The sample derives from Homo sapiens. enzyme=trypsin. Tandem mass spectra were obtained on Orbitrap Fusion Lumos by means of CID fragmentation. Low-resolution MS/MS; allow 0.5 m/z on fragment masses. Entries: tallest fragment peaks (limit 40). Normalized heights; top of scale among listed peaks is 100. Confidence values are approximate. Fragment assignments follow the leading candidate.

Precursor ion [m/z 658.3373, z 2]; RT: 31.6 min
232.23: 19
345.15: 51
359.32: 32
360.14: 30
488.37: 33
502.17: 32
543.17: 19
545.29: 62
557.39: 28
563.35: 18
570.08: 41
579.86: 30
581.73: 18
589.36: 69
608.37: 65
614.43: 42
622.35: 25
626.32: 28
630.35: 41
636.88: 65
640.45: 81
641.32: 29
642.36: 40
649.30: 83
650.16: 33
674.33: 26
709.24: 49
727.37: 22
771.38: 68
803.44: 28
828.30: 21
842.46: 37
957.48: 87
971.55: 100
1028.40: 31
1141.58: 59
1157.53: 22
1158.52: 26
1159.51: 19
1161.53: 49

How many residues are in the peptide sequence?
It contains 10 residues.

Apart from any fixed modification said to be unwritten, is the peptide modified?
Yes. Mods: a TMT 6/10/11-plex tag on the N-terminus.

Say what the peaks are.
mz,ion
345.15,y3 +GLR
545.29,y5 +AE
674.33,y6 +E
803.44,y7 +E
957.48,y9 +GP
359.32,b1 +[+229.1629]-E
642.36,b4 +GPE
771.38,b5 +E
842.46,b6 +A
971.55,b7 +E
1028.40,b8 +G
1141.58,b9 +L
649.30,precursor-H2O 2+

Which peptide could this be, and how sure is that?
[+229.1629]-EGPEEAEGLR
Estimated probability: 99%

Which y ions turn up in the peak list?
y3, y5, y6, y7 and y9.

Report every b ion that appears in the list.
b1, b4, b5, b6, b7, b8 and b9.

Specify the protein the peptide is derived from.
Tyrosine-protein phosphatase non-receptor type 21 (PTPN21, Q16825), residues 685 to 694.